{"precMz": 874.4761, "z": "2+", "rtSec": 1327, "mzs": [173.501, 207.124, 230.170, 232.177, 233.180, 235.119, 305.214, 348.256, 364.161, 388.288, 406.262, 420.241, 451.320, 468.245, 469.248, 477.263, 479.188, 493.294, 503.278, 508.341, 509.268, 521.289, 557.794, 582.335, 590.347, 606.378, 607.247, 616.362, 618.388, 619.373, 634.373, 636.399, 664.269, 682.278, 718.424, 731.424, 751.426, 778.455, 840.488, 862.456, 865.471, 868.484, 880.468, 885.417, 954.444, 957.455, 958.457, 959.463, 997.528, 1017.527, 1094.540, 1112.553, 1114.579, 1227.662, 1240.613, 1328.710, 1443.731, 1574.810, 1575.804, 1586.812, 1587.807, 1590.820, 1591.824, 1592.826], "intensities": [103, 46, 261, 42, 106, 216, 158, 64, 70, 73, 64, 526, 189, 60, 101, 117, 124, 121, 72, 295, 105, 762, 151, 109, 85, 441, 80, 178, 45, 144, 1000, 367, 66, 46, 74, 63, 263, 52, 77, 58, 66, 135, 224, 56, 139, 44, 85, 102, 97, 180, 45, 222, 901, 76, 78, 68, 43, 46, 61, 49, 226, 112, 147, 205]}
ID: [TMTpro]-DTLPHEDQGK[TMTpro], probability 0.99
PTMs: a TMTpro tag on the N-terminus and a TMTpro tag on K10; Mass error: -1.2 ppm; Cleavages seen: 9 of 9; Precursor neutral mass: 1746.938 Da
Annotated peaks: PH-28 internal (207.124), PH internal (235.119), whole tag (305.214), PHE internal (364.161), b1 (420.241), y1 (451.320), PHED internal (479.188), a2 (493.294), b2-18 (503.278), y2 (508.341), y6(2+) (509.268), b2 (521.289), y7(2+) (557.794), a3 (606.378), PHEDQ internal (607.247), b3-18 (616.362), y3-18 (618.388), y3-17 (619.373), b3 (634.373), y3 (636.399), PHEDQG internal (664.269), b4 (731.424), y4 (751.426), a5 (840.488), y5-18 (862.456), prec-18(2+) (865.471), b5 (868.484), y5 (880.468), b6 (997.528), y6 (1017.527), b7-18 (1094.540), b7 (1112.553), y7 (1114.579), y8 (1227.662), b8 (1240.613), y9 (1328.710)

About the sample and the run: The biological material was derived from Rattus norvegicus. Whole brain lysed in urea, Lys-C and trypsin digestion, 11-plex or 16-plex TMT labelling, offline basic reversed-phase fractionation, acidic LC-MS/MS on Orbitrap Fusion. Sample details: material: whole brain. Proteolysis: trypsin. The fragmentation method was HCD, and the measurements were made on Orbitrap Fusion.